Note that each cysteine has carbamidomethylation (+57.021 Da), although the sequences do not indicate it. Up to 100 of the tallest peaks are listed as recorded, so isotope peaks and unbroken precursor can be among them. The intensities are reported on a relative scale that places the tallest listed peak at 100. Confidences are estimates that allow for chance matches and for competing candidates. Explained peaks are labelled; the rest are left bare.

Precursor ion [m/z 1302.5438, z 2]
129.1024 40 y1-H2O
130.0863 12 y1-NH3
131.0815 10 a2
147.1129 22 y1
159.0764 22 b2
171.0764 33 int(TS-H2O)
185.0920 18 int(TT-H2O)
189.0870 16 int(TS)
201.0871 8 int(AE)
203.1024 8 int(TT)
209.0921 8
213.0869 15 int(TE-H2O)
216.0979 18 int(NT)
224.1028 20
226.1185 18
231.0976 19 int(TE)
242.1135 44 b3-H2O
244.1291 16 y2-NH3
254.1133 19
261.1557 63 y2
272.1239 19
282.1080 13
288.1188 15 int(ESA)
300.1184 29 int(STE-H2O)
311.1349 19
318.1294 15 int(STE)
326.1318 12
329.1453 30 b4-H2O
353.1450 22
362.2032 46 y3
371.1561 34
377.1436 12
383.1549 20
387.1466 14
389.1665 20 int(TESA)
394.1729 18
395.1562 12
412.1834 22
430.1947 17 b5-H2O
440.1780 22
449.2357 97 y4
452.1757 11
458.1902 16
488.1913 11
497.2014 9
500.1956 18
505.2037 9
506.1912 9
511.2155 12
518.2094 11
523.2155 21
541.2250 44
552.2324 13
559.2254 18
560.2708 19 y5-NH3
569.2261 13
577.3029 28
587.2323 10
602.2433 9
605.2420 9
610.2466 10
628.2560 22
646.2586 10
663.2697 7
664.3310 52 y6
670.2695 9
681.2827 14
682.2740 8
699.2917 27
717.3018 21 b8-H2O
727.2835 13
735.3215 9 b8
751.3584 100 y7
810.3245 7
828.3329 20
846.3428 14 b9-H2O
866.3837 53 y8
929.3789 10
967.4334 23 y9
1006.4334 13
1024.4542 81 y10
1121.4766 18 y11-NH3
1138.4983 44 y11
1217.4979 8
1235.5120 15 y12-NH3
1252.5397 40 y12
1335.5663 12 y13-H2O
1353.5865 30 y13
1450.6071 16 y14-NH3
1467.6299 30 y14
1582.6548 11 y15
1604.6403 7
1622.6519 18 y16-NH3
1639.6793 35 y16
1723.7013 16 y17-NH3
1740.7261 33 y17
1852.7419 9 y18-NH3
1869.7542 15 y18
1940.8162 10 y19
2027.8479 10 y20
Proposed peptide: GTTSTESAETGDNTNNGTDSSQSTNK
Certainty: very strong, 99%
Modifications: none
Molecular formula: C97H158N32O52
Precursor error: +1.1 ppm
From protein: REST corepressor 3 isoform X1 (LOC118268004, A0A9R0D2W7)
Protein positions: 471-496
Protein's organism: Spodoptera frugiperda
Precursor neutral mass: 2603.073 Da
Order not fixed by the main ion series: G1-T2, T3-E6, S21-Q22

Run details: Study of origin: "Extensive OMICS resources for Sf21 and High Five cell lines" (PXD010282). The study covers Spodoptera frugiperda and Trichoplusia ni. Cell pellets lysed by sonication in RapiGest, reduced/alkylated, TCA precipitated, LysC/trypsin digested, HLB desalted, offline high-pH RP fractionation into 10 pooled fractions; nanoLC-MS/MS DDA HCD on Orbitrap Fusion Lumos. Recorded for this sample: strain: Sf21; material: cells; extract: tryptic peptides, high pH reversed-phase prefractionated; method: MaxQuant Andromeda peak list, HCD FTMS. Protein digestion was performed with trypsin. The peak lists were processed by MaxQuant, which moves fragments of known charge to their 1+ m/z.